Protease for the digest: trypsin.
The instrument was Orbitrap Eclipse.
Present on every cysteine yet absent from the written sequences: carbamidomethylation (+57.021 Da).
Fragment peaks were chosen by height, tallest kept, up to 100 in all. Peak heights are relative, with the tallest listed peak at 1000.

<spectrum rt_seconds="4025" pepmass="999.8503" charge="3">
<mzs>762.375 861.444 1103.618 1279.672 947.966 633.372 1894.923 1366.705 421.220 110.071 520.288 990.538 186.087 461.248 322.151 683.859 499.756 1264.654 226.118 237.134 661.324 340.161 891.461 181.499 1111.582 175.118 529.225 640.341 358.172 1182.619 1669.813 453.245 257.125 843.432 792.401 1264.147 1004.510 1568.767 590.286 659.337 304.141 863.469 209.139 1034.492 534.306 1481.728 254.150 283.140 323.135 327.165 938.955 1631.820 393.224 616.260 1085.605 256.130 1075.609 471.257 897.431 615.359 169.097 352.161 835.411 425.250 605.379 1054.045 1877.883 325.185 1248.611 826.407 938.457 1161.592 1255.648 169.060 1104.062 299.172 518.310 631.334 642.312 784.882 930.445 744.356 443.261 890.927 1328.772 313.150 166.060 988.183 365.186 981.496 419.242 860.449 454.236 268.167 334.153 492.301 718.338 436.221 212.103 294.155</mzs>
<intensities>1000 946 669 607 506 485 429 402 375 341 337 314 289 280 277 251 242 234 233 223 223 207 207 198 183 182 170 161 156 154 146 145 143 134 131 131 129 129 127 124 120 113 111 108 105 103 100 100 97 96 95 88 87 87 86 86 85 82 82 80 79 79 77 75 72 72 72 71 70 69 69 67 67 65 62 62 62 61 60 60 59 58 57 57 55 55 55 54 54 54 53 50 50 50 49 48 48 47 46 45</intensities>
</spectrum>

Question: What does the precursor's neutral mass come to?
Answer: 2996.529 Da, calculated as (m/z − 1.00728) × 3.

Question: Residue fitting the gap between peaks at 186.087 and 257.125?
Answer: Taking the difference yields 71.038, in agreement with alanine (A), residue mass 71.037.

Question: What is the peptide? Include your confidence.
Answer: GQATLPSHVVLPQTSDSPAIHVTAEASQR, high

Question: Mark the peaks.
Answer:
imm. H	110.071
b(2)-NH3	169.060
internal PA	169.097
y(1)	175.118
b(2)	186.087
internal HV-CO	209.139
internal PQ	226.118
internal HV	237.134
internal SPA	256.130
b(3)	257.125
internal PSH-H2O	304.141
internal PSH	322.151
internal PQT	327.165
b(4)-H2O	340.161
b(4)	358.172
internal PAIH	419.242
internal PSHV	421.220
a(5)	443.261
b(5)-H2O	453.245
b(5)-NH3	454.236
y(4)	461.248
b(5)	471.257
y(9)^2+	499.756
internal PAIHV	518.310
internal PSHVV	520.288
internal PQTSD	529.225
y(5)	590.286
internal PQTSDS	616.260
y(12)-H2O^2+	631.334
internal PSHVVL	633.372
y(12)^2+	640.341
y(6)	661.324
y(13)^2+	683.859
y(7)-H2O	744.356
y(7)	762.375
y(15)^2+	784.882
b(8)	792.401
y(16)-H2O^2+	826.407
y(16)^2+	835.411
y(8)-H2O	843.432
y(8)	861.444
a(9)	863.469
y(17)-NH3^2+	890.927
b(9)	891.461
y(18)-H2O^2+	938.955
y(18)^2+	947.966
b(10)	990.538
y(19)^2+	1004.510
y(20)^2+	1054.045
b(11)-H2O	1085.605
b(11)	1103.618
y(10)	1111.582
y(11)	1182.619
y(24)-NH3^2+	1255.648
y(24)^2+	1264.147
y(24)^2+ iso1	1264.654
y(12)	1279.672
y(13)	1366.705
y(14)	1481.728
y(15)	1568.767
b(16)	1631.820
y(16)	1669.813
y(18)-NH3	1877.883
y(18)	1894.923

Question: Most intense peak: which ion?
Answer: m/z 762.375 is identified as y(7), representing the last 7 residues (TAEASQR), charge 1+.

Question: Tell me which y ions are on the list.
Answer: y1, y4, y5, y6, y7, y8, y9, y10, y11, y12, y13, y14, y15, y16, y18, y19, y20 and y24.